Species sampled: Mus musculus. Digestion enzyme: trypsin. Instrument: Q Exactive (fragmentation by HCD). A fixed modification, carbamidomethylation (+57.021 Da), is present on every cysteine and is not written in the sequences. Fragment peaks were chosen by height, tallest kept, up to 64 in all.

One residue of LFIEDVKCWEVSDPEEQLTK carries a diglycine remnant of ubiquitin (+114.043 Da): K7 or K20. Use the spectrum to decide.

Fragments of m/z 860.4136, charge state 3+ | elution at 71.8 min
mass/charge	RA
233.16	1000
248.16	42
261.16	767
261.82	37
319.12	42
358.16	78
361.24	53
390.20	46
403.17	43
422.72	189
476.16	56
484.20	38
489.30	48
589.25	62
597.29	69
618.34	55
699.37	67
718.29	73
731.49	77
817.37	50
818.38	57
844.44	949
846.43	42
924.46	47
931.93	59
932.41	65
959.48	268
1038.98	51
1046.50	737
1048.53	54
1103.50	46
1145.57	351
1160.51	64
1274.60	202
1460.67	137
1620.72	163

Ion evidence (y7 at 844.44, y9 at 1046.50 and y10 at 1145.57) fits K7, not K20. Modification site K7, peptide LFIEDVK(+114.04)CWEVSDPEEQLTK.

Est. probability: 99%
Assignments: {"a2": 233.16, "y2": 248.16, "b2": 261.16, "internal IED": 358.16, "y3": 361.24, "internal FIE": 390.20, "internal K(+114.04)C": 403.17, "y7++": 422.72, "internal CWE": 476.16, "internal PEEQ": 484.20, "y4": 489.30, "internal K(+114.04)CW": 589.25, "b6-H2O": 699.37, "y7": 844.44, "y14++": 931.93, "y8": 959.48, "y16++": 1038.98, "y9": 1046.50, "y17++": 1103.50, "y10": 1145.57, "y11": 1274.60, "y13": 1620.72}